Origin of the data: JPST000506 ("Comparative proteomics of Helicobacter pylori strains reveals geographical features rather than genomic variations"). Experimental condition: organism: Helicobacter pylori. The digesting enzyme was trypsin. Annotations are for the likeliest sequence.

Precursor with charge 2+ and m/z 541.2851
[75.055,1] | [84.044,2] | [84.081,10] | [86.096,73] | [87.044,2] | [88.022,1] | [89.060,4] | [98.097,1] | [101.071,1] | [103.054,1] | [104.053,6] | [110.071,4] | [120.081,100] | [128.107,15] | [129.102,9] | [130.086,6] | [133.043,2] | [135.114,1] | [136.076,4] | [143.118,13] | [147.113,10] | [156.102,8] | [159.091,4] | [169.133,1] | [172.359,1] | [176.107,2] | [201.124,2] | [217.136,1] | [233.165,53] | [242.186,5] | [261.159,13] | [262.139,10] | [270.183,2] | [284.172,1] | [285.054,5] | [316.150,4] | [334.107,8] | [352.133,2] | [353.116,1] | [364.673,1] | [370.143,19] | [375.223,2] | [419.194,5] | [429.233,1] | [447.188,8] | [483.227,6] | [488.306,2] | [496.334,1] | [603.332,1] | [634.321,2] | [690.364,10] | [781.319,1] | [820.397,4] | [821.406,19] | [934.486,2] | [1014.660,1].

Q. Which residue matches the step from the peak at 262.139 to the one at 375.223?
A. The separation is 113.084, consistent with leucine or isoleucine (L/I) at residue mass 113.084.

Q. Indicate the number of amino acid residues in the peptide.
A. The peptide is 9 residues long.

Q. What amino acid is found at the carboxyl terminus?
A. K (lysine).

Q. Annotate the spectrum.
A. 147.113: y(1), 262.139: y(2), 375.223: y(3), 488.306: y(4), 603.332: y(5), 690.364: y(6), 821.406: y(7), 934.486: y(8), 261.159: b(2), 129.102: y(1)-H2O, 130.086: y(1)-NH3, 233.165: a(2), 316.150: int. SDL, 334.107: int. MSD, 429.233: int. SDLI, 447.188: int. LMSD, 84.081: immonium K-NH3, 86.096: immonium L/I, 104.053: immonium M, 120.081: immonium F

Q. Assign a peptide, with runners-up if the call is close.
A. FLMSDLIDK (0.99)

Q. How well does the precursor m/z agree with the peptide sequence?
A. +2.9 ppm, based on a calculated m/z of 541.2835.